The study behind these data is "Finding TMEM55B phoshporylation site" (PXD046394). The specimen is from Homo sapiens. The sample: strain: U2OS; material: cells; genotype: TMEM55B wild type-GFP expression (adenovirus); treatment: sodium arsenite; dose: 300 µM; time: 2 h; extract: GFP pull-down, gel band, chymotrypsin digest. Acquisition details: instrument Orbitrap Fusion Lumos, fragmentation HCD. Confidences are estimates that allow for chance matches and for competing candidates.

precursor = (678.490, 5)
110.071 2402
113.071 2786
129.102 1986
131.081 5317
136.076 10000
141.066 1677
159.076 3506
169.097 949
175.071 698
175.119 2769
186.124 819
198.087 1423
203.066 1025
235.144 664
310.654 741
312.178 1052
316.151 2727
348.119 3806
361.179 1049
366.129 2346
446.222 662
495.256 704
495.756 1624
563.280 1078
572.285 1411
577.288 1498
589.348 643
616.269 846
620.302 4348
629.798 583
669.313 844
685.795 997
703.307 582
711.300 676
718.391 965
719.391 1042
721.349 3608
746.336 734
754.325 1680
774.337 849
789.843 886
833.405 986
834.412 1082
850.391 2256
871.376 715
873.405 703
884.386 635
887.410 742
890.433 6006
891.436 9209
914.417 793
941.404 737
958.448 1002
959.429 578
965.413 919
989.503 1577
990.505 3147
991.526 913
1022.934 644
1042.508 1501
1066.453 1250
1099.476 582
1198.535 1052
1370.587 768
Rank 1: GTGDSERAPGGGGSASDSTYAHGN[+0.9840]GYQETGGGHHR (confidence 95%)
PTMs: deamidation on N24
Chemical formula: C135H198N48O56
Theoretical neutral mass: 3387.4121 Da
Share of listed intensity explained: 50%
Bonds covered: 17 of 34
Source protein: E3 ubiquitin-protein ligase ZNRF1 (ZNRF1, Q8ND25)
Position in protein: 78-112
Observed mass: 3387.414 Da
Annotation: H immonium 110.07; a2 131.08; Y immonium 136.08; b2-H2O 141.07; b2 159.08; int. AP 169.10; int. DS-CO 175.07; y1 175.12; b3-H2O 198.09; int. DS 203.07; y6(2+) 310.65; y2 312.18; y7(2+) 361.18; y5 563.28; y6 620.30; y13(2+) 685.80; b7 703.31; y20(3+) 711.30; y7 721.35; y14(2+) 754.33; b8 774.34; y15(2+) 789.84; y8 850.39; b21(2+) 941.40; y18(2+) 965.41; y19(2+) 1022.93; y20(2+) 1066.45; b13 1099.48; y11 1198.54; y13 1370.59